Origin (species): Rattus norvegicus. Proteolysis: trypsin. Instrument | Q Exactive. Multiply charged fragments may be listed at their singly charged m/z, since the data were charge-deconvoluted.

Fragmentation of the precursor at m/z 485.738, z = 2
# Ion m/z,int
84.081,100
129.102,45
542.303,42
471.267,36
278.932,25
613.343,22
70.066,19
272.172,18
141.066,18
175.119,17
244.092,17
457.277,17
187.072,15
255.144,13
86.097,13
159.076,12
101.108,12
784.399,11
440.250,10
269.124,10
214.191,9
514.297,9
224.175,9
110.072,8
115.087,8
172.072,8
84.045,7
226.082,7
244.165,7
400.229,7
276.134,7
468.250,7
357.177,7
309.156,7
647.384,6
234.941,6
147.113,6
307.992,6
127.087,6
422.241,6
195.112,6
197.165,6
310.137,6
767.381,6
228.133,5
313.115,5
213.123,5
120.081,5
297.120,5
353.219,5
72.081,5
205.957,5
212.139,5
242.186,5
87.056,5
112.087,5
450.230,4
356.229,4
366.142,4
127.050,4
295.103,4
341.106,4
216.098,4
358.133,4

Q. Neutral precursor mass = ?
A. In daltons, 969.461, from (m/z − 1.00728) × 2.

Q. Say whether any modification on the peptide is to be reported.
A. Nope.

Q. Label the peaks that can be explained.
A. 175.119 y_1 +R, 272.172 y_2 +P, 400.229 y_3 +Q, 471.267 y_4 +A, 542.303 y_5 +A, 613.343 y_6 +A, 784.399 y_8 +GN, 187.072 b_2 +AD, 244.092 b_3 +G, 358.133 b_4 +N, 255.144 y_2-NH3, 767.381 y_8-NH3, 226.082 b_3-H2O, 341.106 b_4-NH3, 159.076 a_2, 216.098 a_3, 70.066 imm P, 84.045 imm Q-NH3, 87.056 imm N, 112.087 imm R-NH3

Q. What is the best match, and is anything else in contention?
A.
  ADGNAAAQPR (0.99)

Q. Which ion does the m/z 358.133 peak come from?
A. What appears at m/z 358.133 is b_4, namely the first 4 residues (ADGN), charge 1+.

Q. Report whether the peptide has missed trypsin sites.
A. None were missed.

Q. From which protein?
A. Protein-lysine 6-oxidase (Lox, P16636), residues 73 to 82.

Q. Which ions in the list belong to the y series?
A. y1, y2, y3, y4, y5, y6 and y8.